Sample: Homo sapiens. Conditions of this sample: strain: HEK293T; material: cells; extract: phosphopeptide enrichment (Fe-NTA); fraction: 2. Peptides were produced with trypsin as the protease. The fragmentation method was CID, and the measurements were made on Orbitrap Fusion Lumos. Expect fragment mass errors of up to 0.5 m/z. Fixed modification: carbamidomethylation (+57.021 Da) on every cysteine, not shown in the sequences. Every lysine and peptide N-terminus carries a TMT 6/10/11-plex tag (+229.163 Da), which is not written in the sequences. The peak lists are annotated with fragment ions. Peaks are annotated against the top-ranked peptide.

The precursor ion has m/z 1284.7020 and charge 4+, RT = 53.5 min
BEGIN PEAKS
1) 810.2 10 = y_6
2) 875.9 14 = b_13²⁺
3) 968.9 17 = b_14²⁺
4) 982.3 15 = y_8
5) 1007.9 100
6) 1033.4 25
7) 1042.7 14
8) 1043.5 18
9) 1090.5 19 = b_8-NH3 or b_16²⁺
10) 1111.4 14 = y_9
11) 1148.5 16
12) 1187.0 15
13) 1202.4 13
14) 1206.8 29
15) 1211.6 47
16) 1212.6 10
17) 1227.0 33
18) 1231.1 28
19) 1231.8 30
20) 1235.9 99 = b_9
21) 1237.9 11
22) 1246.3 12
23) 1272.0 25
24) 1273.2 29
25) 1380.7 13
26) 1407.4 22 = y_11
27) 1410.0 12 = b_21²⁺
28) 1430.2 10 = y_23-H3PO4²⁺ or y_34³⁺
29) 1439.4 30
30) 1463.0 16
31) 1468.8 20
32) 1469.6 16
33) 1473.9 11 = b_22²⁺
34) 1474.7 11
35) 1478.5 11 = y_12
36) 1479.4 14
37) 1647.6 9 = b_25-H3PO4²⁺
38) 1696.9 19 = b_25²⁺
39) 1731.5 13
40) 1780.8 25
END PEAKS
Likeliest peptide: QVNYNDGSQEDRDWQDDQS(ph)DNQS(ph)DYS(ph)VAS(ph)EEGDEDFDER, speculative, 35%; else QVNY(ph)NDGSQEDRDWQDDQSDNQS(ph)DYS(ph)VAS(ph)EEGDEDFDER, speculative, 10%; else something else, tentative, 55%